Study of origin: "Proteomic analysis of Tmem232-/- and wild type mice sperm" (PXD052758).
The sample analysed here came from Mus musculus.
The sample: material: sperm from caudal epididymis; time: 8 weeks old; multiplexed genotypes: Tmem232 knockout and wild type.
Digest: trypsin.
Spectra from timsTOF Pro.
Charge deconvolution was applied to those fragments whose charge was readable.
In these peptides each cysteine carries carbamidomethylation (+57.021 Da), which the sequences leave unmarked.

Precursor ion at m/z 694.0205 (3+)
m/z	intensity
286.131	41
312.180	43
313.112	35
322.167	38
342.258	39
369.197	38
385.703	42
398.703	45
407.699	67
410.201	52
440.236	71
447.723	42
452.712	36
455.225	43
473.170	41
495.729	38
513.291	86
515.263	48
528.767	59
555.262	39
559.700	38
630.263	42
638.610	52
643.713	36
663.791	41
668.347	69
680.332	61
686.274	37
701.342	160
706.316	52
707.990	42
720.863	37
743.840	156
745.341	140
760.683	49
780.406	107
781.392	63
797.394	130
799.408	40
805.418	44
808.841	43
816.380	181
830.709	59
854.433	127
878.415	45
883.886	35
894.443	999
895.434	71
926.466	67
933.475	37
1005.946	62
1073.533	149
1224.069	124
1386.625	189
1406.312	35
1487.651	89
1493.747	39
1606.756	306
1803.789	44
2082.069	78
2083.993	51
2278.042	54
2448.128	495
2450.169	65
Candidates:
- KNTQPAGTQFLPELDHQR (probable)
PTMs: none | Formula: C90H142N28O29 | Theoretical neutral mass: 2079.0498 Da | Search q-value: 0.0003 | Protein: Protein PAXX (Paxx, Q8K0Y7) | Protein's organism: Mus musculus | Measured neutral mass: 2079.040 Da
Fragment ions: 440.236 = y3+ | 447.723 = y7++ | 455.225 = b4-NH3+ | 555.262 = y4+ | 668.347 = y5+ | 680.332 = b7-NH3+ | 720.863 = y12++ | 780.406 = b8-H2O+ | 797.394 = y6+ | 894.443 = y7+ | 926.466 = b9+ | 1073.533 = b10+ | 1493.747 = y13-H2O+